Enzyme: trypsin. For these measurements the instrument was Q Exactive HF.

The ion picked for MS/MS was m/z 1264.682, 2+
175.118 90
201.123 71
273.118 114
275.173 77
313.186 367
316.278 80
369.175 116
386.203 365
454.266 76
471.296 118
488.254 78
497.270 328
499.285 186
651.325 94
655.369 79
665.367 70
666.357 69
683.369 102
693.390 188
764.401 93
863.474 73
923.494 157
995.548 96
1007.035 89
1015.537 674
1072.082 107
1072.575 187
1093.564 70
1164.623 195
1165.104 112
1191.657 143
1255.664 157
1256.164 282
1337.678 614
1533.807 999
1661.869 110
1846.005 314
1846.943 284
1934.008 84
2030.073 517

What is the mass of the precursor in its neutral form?
2527.349 Da [(m/z − 1.00728) × 2].

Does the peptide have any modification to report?
No, nothing to report.

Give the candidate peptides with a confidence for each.
1. LSGQLPSPSKPVPFTEVLYNAQR - secure, 99%

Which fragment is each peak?
175.118: y1
201.123: b2
273.118: int. SGQ
313.186: int. PSK
369.175: b4-NH3
386.203: b4
488.254: y4
497.270: int. PSPSK
499.285: b5
651.325: y5
665.367: b7-H2O
666.357: b7-NH3
683.369: b7
764.401: y6
863.474: y7
923.494: y16^2+
995.548: b10
1007.035: y18-NH3^2+
1015.537: y18^2+
1072.082: y19^2+
1072.575: y19^2+ isotope
1093.564: y9
1164.623: y21^2+
1191.657: b12
1255.664: precursor-H2O^2+
1256.164: precursor-NH3^2+
1337.678: y11
1533.807: y13
1661.869: y14
1846.005: y16
2030.073: y18

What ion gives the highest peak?
Identity of m/z 1533.807: y13 - the last 13 residues (PVPFTEVLYNAQR), charge 1+.

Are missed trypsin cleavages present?
Count: 0.

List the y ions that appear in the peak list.
y1, y4, y5, y6, y7, y9, y11, y13, y14, y16, y18, y19 and y21.